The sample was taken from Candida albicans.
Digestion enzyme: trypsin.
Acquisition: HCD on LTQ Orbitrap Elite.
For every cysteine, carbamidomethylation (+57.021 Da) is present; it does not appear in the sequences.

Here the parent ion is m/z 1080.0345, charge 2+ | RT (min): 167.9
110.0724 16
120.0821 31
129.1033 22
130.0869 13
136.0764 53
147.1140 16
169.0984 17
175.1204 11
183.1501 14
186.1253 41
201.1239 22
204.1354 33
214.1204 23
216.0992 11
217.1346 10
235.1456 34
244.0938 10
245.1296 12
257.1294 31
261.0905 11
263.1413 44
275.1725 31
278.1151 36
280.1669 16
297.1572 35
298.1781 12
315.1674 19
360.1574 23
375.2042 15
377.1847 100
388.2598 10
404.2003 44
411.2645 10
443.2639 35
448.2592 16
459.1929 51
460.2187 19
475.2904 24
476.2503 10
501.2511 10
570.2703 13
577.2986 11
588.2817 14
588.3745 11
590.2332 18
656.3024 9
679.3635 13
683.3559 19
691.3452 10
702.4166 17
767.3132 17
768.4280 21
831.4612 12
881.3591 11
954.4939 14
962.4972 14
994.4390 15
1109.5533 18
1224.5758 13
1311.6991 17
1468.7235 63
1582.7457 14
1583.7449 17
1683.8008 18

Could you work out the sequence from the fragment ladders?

The 2+ precursor ion, m/z 1080.0345, has neutral mass 2158.054 Da.

y ladder, read from the C-terminal end, beginning with water plus a proton (19.018):
y1 147.1140: +128.0962 = K
y2 204.1354: +57.0214 = G
y3 275.1725: +71.0371 = A
y4 388.2598: +113.0873 = L/I
y5 475.2904: +87.0306 = S
y6 588.3745: +113.0841 = L/I
y7 702.4166: +114.0421 = N
y8 831.4612: +129.0446 = E
y9 962.4972: +131.0360 = M
y10 1109.5533: +147.0561 = F
y(n) 1582.7457: +473.1924 = residues not identified by this step
y(n) 1683.8008: +101.0551 = T
Step from the final y ion to the whole peptide (MH+): 475.26 = residues not identified by this step

Stepping through the b ions from the N-terminus, beginning from a proton (1.007):
b2 263.1413: +262.1340 = tentatively V + Y, order unknown
b3 377.1847: +114.0434 = N
b4 476.2503: +99.0656 = V
b5 577.2986: +101.0483 = T
b6 691.3452: +114.0466 = N

b 691.3452 plus y 1109.5533 differs from the neutral mass plus two protons by 359.17 = residues not identified by this step

Sequence with mass gaps: {262.1340}NVTN{359.17}FMENLSLAGK. I and L are not distinguished.

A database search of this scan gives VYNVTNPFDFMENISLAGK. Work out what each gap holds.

VY weighs 262.132, for the gap of 262.1340.
PFD weighs 359.148, for the gap of 359.17.
Its calculated mass is 2158.040 Da, and the precursor gives 2158.054.

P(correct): 99%
Peak labels:
mz,ion
377.1847,b3
1468.7235,y13
136.0764,imm. Y
263.1413,b2
186.1253,y2-H2O
278.1151,internal YN
297.1572,internal NVT-H2O
235.1456,a2
204.1354,y2
275.1725,y3
120.0821,imm. F
475.2904,y5
360.1574,b3-NH3
214.1204,internal NV
201.1239,internal VT
129.1033,y1-H2O
460.2187,internal TNPF
315.1674,internal NVT
1683.8008,y15
1109.5533,y10
767.3132,internal PFDFME
702.4166,y7
1583.7449,y14 iso1
147.1140,y1
448.2592,a4
962.4972,y9
1582.7457,y14
130.0869,y1-NH3
831.4612,y8
245.1296,b2-H2O
588.3745,y6
216.0992,internal TN
577.2986,b5
261.0905,internal ME
244.0938,internal EN
388.2598,y4
476.2503,b4
691.3452,b6